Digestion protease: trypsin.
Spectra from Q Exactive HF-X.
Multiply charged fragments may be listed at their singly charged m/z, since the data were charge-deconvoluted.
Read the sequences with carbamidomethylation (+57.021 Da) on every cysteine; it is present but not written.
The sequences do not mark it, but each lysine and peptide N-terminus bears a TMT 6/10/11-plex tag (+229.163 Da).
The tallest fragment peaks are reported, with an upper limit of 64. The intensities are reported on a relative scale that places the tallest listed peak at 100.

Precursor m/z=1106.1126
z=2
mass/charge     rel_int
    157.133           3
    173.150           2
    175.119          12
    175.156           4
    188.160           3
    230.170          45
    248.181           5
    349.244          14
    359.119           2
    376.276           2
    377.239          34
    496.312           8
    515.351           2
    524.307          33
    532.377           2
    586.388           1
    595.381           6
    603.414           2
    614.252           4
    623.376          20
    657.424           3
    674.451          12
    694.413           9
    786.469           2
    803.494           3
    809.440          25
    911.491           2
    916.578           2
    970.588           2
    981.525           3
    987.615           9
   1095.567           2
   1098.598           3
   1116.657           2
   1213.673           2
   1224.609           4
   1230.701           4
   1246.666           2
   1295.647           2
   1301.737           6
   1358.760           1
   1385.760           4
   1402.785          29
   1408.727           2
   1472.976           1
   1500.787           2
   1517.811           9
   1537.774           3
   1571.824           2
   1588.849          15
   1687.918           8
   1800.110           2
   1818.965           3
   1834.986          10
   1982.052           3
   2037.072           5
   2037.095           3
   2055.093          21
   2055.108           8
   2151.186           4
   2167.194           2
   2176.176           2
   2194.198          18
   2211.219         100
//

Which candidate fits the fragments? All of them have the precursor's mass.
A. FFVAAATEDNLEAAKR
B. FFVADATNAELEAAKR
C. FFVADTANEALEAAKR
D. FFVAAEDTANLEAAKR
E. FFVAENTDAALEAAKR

FFVADTANEALEAAKR (C).

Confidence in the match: 99%
What each peak is:
precursor: 2211.219
tag ion: 230.170
b1: 377.239
b2: 524.307
y11: 1402.785
b5: 809.440
b3: 623.376
y13: 1588.849
a1: 349.244
y4: 674.451
y1: 175.119
y15: 1834.986
y7: 987.615
b4: 694.413
y12: 1517.811
a2: 496.312
y14: 1687.918
a3: 595.381
y10: 1301.737
y9: 1230.701
b9: 1224.609
y11-NH3: 1385.760
b15: 2037.095
b7: 981.525
y4-NH3: 657.424
y5: 803.494
b12: 1537.774
b10: 1295.647
y8: 1116.657
b8: 1095.567
y6: 916.578
y13-NH3: 1571.824
y12-NH3: 1500.787
y3: 603.414
y9-NH3: 1213.673
y2: 532.377
y7-NH3: 970.588
y2-NH3: 515.351
b11: 1408.727
y5-NH3: 786.469
y3-NH3: 586.388